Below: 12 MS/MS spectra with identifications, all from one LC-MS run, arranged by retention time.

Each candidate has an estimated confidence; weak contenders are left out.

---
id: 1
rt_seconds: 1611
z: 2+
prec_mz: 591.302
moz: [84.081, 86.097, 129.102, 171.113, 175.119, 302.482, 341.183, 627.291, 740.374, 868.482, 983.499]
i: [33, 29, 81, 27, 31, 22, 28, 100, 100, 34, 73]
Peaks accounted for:
84.081 → immonium K-NH3
86.097 → immonium L/I
171.113 → a2
175.119 → y1
341.183 → int PDK
627.291 → y5
740.374 → y6
983.499 → y8
Hits:
- TPDKLMSYAR - 0.99
Elemental formula: C51H84N14O16S | Theoretical neutral mass: 1180.5910 Da | From protein: N5-carboxyaminoimidazole ribonucleotide mutase (purE, A0A4Y4B8S4)

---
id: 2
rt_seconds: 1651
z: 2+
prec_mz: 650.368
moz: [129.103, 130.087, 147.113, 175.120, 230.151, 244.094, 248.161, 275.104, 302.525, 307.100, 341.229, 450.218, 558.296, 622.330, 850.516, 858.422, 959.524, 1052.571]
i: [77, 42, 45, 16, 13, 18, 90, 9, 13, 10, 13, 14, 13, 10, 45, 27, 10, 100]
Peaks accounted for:
129.103 → y1-H2O
130.087 → y1-NH3
147.113 → y1
230.151 → y2-H2O
248.161 → y2
341.229 → b3
450.218 → y4
558.296 → y10²⁺
850.516 → b8
1052.571 → b10
Hits:
- ALRPLIADSDTK - 0.90
Elemental formula: C56H98N16O19 | Theoretical neutral mass: 1298.7194 Da

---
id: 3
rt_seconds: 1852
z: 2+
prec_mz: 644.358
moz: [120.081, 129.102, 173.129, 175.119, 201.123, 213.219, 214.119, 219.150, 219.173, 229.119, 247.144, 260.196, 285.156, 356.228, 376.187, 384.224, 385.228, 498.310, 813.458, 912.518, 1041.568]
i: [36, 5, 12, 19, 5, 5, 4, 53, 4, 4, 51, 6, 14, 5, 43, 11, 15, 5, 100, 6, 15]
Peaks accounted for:
120.081 → immonium F
175.119 → y1
201.123 → int VE-CO
219.150 → a2
229.119 → int VE
247.144 → b2
376.187 → b3
813.458 → y8
912.518 → y9
1041.568 → y10
Hits:
- FVEVPGGGEIKR - 0.90
Elemental formula: C58H94N16O17 | Theoretical neutral mass: 1286.6983 Da | From protein: Polyphosphate kinase (ppk, A0AAJ5V9S4)

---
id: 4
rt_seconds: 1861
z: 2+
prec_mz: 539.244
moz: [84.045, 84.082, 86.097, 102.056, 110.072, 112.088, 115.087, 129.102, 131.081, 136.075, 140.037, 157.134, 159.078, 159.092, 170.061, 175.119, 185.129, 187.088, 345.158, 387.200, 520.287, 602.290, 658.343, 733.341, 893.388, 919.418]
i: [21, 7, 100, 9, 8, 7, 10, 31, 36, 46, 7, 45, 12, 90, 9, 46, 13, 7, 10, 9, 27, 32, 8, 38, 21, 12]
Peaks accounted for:
112.088 → immonium R-NH3
131.081 → a2
159.078 → b2
159.092 → immonium W
175.119 → y1
345.158 → b3
387.200 → y3
602.290 → y5
733.341 → y6
919.418 → y7
Hits:
- SAWMNTPDR - 0.99
Elemental formula: C45H68N14O15S | Theoretical neutral mass: 1076.4709 Da

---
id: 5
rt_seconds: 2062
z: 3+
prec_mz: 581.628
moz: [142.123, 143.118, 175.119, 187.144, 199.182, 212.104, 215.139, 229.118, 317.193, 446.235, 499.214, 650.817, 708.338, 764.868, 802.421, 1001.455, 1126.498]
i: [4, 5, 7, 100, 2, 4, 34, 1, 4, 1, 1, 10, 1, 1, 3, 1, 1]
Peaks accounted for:
175.119 → y1
187.144 → a2
212.104 → int PN
215.139 → b2
229.118 → int ID
317.193 → y3
446.235 → y4
499.214 → int PNATD
650.817 → y12²⁺
708.338 → y13²⁺
764.868 → y14²⁺
802.421 → y7
1001.455 → y9-NH3
Hits:
- TLIDPNATDEAREAAR - 0.90
Elemental formula: C71H119N23O28 | Theoretical neutral mass: 1741.8595 Da

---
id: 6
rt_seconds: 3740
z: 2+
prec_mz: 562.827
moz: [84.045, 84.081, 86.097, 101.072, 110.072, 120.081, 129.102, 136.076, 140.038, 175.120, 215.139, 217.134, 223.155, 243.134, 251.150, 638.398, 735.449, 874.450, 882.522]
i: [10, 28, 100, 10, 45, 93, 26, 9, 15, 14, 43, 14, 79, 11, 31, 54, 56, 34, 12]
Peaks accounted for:
84.045 → immonium E-H2O
86.097 → immonium L/I
120.081 → immonium F
175.120 → y1
215.139 → a2
243.134 → b2
638.398 → y6
735.449 → y7
882.522 → y8
Hits:
- EIFPPAVPVR - 0.90
Elemental formula: C54H85N13O13 | Theoretical neutral mass: 1123.6390 Da

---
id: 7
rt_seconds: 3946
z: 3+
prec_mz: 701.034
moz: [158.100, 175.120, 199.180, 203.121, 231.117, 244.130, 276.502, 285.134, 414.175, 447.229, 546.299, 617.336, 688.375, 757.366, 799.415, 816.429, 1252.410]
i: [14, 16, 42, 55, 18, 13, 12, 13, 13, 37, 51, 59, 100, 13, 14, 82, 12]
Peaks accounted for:
175.120 → y1
203.121 → a2
231.117 → b2
244.130 → int KD
285.134 → int FH
414.175 → int FHE
447.229 → y4
546.299 → y5
617.336 → y6
688.375 → y7
757.366 → b6
799.415 → y8-NH3
816.429 → y8
Hits:
- MVFHEITKDAIQAAVGNTR - 0.90
Elemental formula: C91H149N27O28S | Theoretical neutral mass: 2100.0786 Da

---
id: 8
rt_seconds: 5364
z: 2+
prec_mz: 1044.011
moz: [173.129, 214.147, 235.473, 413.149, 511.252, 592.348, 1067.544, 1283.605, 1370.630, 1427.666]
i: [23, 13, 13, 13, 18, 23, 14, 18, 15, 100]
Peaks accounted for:
173.129 → a2
592.348 → y6
1067.544 → y10
1283.605 → y12
1370.630 → y13
1427.666 → y14
Hits:
- SIGTSTIGSSEAC[Carbamidomethyl]MLGGLAFK - 0.90
Elemental formula: C88H147N23O31S2 | Theoretical neutral mass: 2086.0075 Da

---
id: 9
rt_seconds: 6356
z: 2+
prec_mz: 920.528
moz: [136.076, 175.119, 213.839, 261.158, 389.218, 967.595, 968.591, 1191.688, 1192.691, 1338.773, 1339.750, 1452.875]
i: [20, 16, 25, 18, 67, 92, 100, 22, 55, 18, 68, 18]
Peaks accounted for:
175.119 → y1
261.158 → b2
389.218 → b3
967.595 → y9
968.591 → y9 isotope
1191.688 → y11
1338.773 → y12
Hits:
- FLQLFSHPLEVIALGR - 0.90
Elemental formula: C88H138N22O21 | Theoretical neutral mass: 1839.0407 Da

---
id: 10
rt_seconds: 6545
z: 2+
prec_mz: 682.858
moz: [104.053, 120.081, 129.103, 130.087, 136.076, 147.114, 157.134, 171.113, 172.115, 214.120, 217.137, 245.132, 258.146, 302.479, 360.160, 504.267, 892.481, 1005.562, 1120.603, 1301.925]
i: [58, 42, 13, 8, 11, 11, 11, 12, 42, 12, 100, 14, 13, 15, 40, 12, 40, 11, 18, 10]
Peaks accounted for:
104.053 → immonium M
120.081 → immonium F
129.103 → y1-H2O
130.087 → y1-NH3
147.114 → y1
171.113 → int LG
217.137 → a2
245.132 → b2
258.146 → y2-H2O
360.160 → b3
504.267 → y4
892.481 → y8
1005.562 → y9
1120.603 → y10
Hits:
- MLDLGFLADIEK - 0.90
Elemental formula: C62H101N13O19S | Theoretical neutral mass: 1363.7057 Da

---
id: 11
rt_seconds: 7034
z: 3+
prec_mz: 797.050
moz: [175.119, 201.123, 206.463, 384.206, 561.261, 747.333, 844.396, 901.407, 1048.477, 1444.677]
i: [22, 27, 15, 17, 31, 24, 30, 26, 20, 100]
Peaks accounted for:
175.119 → y1
201.123 → a2
561.261 → y5
747.333 → y6
844.396 → y7
901.407 → y8
1048.477 → y9
1444.677 → y13
Hits:
- LDWFFVHPAEVFGPWAEGER - 0.90
Elemental formula: C116H153N27O29 | Theoretical neutral mass: 2388.1328 Da

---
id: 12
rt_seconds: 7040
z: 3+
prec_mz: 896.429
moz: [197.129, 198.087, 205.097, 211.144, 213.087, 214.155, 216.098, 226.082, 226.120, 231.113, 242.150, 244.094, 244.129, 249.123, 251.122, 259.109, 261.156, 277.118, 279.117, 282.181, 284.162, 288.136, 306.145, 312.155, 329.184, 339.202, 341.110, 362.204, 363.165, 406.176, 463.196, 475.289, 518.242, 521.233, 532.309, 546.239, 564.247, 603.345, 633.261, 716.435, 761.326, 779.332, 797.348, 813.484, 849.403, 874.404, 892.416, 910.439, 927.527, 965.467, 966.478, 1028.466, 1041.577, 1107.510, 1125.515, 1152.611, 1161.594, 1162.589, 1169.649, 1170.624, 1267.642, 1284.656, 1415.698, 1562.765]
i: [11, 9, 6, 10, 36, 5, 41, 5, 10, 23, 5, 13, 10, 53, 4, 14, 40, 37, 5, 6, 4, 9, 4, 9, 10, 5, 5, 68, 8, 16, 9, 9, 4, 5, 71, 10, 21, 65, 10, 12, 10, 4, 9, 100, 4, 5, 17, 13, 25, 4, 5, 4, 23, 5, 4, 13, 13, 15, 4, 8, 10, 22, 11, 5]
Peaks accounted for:
198.087 → int SQ-H2O
205.097 → int FG
211.144 → int PL
214.155 → int QL-CO
216.098 → int SQ
242.150 → int QL
244.094 → int DQ
244.129 → y2-NH3
249.123 → a2
251.122 → int FM-CO
259.109 → b2-H2O
261.156 → y2
277.118 → b2
279.117 → int FM
282.181 → int PLA
288.136 → int FGT-H2O
306.145 → int FGT
329.184 → int SQL
339.202 → int PLAG
362.204 → y3
363.165 → int SQF
406.176 → b3-H2O
463.196 → b4-H2O
475.289 → y4
532.309 → y5
564.247 → b5-H2O
603.345 → y6
716.435 → y7
779.332 → b7-H2O
797.348 → b7
813.484 → y8
892.416 → b8-H2O
910.439 → b8
927.527 → y9
1041.577 → y10
1107.510 → b10-H2O
1125.515 → b10
1152.611 → y11-NH3
1267.642 → y12-NH3
1284.656 → y12
1415.698 → y13
1562.765 → y14
Hits:
- EFFGTSQLSQFMDQNNPLAGLTNK - 0.99
Elemental formula: C118H179N31O39S | Theoretical neutral mass: 2686.2697 Da

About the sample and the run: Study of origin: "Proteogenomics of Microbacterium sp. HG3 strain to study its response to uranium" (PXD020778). The biological source of the sample is Microbacterium sp. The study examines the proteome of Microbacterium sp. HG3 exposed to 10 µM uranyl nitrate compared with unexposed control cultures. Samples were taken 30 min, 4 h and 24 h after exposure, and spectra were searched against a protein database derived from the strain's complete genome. Conditions of this sample: strain: HG3. Protein digestion was performed with trypsin. Acquired on Q Exactive HF.